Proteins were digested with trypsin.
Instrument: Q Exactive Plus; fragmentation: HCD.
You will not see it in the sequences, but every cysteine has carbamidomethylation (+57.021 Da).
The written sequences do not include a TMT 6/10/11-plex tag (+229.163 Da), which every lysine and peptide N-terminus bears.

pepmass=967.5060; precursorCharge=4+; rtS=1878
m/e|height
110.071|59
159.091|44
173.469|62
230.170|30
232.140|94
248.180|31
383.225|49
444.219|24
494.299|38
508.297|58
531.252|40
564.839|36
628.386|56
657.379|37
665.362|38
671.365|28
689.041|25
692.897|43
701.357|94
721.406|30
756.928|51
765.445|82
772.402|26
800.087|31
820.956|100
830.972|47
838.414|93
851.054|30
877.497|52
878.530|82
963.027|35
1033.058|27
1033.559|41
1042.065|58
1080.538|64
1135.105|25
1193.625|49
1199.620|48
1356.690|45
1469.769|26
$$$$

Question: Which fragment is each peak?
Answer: y2 +GR (232.140) | y4 +PD (444.219) | y5 +S (531.252) | y7 +GL (701.357) | y8 +H (838.414) | y10 +LE (1080.538) | y11 +L (1193.625) | y12 +Y (1356.690) | y13 +L (1469.769) | b4 (628.386) | b5 +H (765.445) | b5^2 (383.225) | b6 +I (878.530) | b7^2 +H (508.297) | b8^2 +L (564.839) | b10^2 +GQ (657.379) | b11^2 +A (692.897) | b12^2 +G (721.406) | b13^2 +A (756.928) | b14^2 +Q (820.956) | b15^2 +L (877.497) | b17^2 +GN (963.027) | b18^3 +S (671.365) | b19^2 +A (1042.065) | b20^2 +W (1135.105) | b21^2 +E (1199.620) | b21^3 (800.087) | b19-H2O^2 (1033.058) | b19-NH3^2 (1033.559) | imm H (110.071) | imm W (159.091) | cleaved tag (230.170)

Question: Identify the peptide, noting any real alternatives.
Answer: GEVIHIHLGQAGAQLGNSAWELYLLEHGLSPDGR [99%]

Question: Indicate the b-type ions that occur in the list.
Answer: b4, b5, b6, b7, b8, b10, b11, b12, b13, b14, b15, b17, b18, b19, b20 and b21.

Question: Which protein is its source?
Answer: Tubulin alpha chain (CTHT_0073290, G0SHT4, Chaetomium thermophilum), residues 3 to 36.